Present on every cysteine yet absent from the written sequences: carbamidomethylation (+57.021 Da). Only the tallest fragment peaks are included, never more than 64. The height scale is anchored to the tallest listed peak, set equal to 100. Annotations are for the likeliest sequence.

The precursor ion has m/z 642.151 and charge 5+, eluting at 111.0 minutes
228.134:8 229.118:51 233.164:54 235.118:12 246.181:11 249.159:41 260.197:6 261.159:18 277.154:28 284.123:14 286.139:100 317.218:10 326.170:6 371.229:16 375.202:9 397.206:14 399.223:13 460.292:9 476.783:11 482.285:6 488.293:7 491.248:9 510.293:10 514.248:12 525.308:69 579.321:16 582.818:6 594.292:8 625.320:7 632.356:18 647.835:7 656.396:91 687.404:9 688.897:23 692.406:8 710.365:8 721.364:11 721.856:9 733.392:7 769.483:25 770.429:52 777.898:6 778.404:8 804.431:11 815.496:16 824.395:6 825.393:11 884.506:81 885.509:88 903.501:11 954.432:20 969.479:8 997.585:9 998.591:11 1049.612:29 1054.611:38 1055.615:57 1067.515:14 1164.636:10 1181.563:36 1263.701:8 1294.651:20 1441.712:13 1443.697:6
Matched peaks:
228.134 internal LGG
233.164 a(2)
246.181 y(2)
261.159 b(2)
317.218 y(3)
326.170 internal IPD
375.202 b(4)
476.783 y(8)++
491.248 internal YIVD
525.308 y(9)++
579.321 internal PRIPD
582.818 y(10)++
632.356 y(11)++
687.404 y(6)
688.897 y(12)++
692.406 internal PRIPDI
721.364 b(13)++
770.429 y(13)++
777.898 b(14)++
778.404 b(14)++ 13C
815.496 y(7)
1049.612 y(9)
1164.636 y(10)
1263.701 y(11)
1441.712 b(13)
Best match: FLGGIEDMPRIPDIIYIVDPHKEQIAVK
Confidence: confident
Bonds covered: 14 of 27
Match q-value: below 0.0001
Taxon: Streptococcus mutans
Observed mass: 3205.719 Da

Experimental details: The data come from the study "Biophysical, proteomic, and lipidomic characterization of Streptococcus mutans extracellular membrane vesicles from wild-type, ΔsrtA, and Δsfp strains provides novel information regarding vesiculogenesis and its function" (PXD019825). Organism: Streptococcus mutans serotype C. The sample: material: cytoplasmic membrane; medium: Terleckyj defined medium; genotype: sfp deletion. Digestion of the proteins employed trypsin. The experiment used Q Exactive HF as its mass spectrometer.